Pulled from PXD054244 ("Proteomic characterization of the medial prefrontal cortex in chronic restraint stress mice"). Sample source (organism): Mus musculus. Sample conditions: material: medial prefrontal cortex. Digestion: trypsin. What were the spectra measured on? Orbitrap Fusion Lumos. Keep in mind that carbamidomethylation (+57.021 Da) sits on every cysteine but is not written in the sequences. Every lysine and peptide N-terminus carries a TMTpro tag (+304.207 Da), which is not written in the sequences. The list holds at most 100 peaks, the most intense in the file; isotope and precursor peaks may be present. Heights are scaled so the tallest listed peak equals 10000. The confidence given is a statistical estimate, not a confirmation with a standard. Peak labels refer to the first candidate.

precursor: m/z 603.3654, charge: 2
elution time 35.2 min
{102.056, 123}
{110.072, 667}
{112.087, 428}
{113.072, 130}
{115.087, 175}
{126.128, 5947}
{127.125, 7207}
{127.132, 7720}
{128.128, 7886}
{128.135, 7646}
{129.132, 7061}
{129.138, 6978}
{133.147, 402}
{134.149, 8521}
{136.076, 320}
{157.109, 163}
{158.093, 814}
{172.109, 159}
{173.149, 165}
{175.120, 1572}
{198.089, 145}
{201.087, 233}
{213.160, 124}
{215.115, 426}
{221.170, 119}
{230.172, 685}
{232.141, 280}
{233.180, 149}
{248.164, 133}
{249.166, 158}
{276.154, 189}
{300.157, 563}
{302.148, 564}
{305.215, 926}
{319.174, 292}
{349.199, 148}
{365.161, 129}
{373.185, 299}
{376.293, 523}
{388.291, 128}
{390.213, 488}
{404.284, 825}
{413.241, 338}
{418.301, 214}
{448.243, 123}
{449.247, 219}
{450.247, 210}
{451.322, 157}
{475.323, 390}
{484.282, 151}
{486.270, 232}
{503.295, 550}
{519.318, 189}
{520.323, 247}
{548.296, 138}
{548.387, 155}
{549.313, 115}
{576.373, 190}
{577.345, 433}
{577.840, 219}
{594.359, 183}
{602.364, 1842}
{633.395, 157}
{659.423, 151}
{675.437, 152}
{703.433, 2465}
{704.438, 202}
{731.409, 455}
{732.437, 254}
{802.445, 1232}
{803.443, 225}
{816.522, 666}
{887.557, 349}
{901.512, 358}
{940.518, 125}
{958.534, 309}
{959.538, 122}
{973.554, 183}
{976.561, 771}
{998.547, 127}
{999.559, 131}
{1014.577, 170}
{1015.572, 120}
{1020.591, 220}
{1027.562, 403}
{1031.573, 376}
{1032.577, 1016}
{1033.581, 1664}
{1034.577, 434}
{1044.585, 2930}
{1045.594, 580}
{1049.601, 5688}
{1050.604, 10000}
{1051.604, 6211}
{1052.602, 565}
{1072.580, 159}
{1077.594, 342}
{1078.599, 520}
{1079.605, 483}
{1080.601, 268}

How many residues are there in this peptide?
9 residues.

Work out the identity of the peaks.
* 134.149 = reporter
* 128.128 = reporter
* 127.132 = reporter
* 128.135 = reporter
* 127.125 = reporter
* 129.132 = reporter
* 129.138 = reporter
* 126.128 = reporter
* 703.433 = b4
* 175.120 = y1
* 802.445 = y8
* 305.215 = tag ion
* 404.284 = b1
* 158.093 = y1-NH3
* 816.522 = b5
* 302.148 = y3-NH3
* 300.157 = internal AEV
* 503.295 = y5
* 376.293 = a1
* 390.213 = y4
* 731.409 = y7
* 112.087 = imm(R-NH3)
* 215.115 = y2-NH3
* 133.147 = reporter
* 475.323 = b2
* 887.557 = b6
* 413.241 = internal AEVL
* 373.185 = y4-NH3
* 319.174 = y3
* 232.141 = y2
* 486.270 = y5-NH3
* 803.443 = y8 isotope
* 704.438 = b4 isotope
* 576.373 = a3
* 594.359 = precursor-H2O(2+)
* 157.109 = y1-H2O
* 675.437 = a4
* 102.056 = imm(E)

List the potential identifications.
1. VAEVLASGR - secure, 99%

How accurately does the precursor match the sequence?
theoretical_mz=603.3623; error=+5.2 ppm.

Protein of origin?
Apoptosis-inducing factor 3 (Aifm3, Q3TY86), residues 570 to 578.

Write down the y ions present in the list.
y1, y2, y3, y4, y5, y7 and y8.